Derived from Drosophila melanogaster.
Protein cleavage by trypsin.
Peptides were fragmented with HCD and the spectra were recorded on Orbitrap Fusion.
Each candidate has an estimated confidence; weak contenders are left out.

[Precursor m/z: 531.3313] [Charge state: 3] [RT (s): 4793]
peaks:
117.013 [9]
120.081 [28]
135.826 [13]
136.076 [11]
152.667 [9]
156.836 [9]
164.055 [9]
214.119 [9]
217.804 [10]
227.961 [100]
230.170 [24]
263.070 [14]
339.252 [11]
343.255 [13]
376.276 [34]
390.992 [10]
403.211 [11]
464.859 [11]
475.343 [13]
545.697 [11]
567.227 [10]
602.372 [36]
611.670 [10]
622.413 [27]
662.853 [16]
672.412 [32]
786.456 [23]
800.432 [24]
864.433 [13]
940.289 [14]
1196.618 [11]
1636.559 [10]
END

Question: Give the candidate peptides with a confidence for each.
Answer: (tmt)-IITDNIAFVK(tmt) (0.99)

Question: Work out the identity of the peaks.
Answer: 376.276 [y1], 475.343 [y2], 622.413 [y3], 343.255 [b1], 672.412 [b4], 786.456 [b5], 120.081 [imm. F], 230.170 [tag ion]

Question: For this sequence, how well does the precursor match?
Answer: The calculated m/z equals 531.3323; accordingly, the error equals -1.9 ppm.

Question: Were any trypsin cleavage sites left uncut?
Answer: No missed sites.

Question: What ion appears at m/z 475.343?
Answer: The identity of the m/z 475.343 peak is y2: the last 2 residues (VK), charge 1+.

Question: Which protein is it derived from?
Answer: Nucleolar protein 58 (nop5, Q9VM69), residues 198 to 207 (other genes whose proteins hold it: 1).